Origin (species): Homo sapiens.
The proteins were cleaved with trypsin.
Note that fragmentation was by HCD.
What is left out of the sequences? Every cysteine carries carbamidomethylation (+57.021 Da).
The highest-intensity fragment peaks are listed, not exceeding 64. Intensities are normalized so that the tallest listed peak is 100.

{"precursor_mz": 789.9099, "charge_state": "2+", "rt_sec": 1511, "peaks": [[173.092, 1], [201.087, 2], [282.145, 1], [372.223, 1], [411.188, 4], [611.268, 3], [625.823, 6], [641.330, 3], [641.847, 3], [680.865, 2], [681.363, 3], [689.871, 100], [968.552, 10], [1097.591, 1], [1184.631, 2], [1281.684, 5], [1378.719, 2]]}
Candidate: AEPPSEPTEIRPQK
Probability: 90%
Alternatives: none close
Modifications: none; Molecular formula: C68H111N19O24; Calculated monoisotopic mass: 1577.8049 Da; Mass error: +0.2 ppm; Share of listed intensity explained: 91%; Protein match: Oxysterols receptor LXR-alpha (NR1H3, Q13133); Location: 70-83; Taxon: Homo sapiens; Observed mass: 1577.805 Da; Stretches of unproven order: A1-E2, P7-R11, P12-K14
Annotated peaks: a2 = 173.092, b2 = 201.087, internal-PPS = 282.145, y3 = 372.223, internal-EPPS = 411.188, b6 = 611.268, y12-H2O++ = 680.865, y12-NH3++ = 681.363, y12++ = 689.871, y8 = 968.552, y9 = 1097.591, y10 = 1184.631, y11 = 1281.684, y12 = 1378.719